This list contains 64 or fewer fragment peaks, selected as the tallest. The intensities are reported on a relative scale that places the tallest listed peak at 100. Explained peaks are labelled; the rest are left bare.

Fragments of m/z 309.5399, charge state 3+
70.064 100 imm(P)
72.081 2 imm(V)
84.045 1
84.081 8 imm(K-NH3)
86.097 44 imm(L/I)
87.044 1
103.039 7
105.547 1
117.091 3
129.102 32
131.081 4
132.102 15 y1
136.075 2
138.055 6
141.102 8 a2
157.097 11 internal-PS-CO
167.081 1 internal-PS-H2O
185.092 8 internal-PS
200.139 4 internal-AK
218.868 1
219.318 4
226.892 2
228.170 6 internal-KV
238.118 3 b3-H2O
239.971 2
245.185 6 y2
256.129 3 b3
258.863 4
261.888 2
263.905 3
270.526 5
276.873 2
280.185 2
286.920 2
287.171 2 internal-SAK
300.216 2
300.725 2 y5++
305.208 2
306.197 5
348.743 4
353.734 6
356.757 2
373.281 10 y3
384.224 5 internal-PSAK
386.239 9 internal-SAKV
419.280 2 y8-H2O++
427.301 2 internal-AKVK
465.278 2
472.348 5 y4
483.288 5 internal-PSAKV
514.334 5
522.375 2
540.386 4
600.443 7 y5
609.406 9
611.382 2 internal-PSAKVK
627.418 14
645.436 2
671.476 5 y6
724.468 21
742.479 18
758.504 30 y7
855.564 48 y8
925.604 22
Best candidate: APSAKVKLL
Reliability: almost certain
Mods: none
Calculated mass: 925.5961 Da
Mass error: +2.0 ppm
Share of listed intensity explained: 63%
Cleavages seen: 8 of 8
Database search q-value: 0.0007
From protein: M-phase phosphoprotein 8 (MPHOSPH8, Q99549)
Location: 843-851
Organism: Homo sapiens

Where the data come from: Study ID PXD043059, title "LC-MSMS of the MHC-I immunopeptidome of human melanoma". The sample derives from Homo sapiens. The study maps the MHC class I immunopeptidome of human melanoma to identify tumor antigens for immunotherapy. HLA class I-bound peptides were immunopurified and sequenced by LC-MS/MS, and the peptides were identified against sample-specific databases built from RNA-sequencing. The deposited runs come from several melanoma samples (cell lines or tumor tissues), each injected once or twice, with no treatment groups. Experimental condition: extract: MHC class I immunoprecipitated peptides. Protease digestion: not performed. Measurements were performed with orbitrap as the instrument.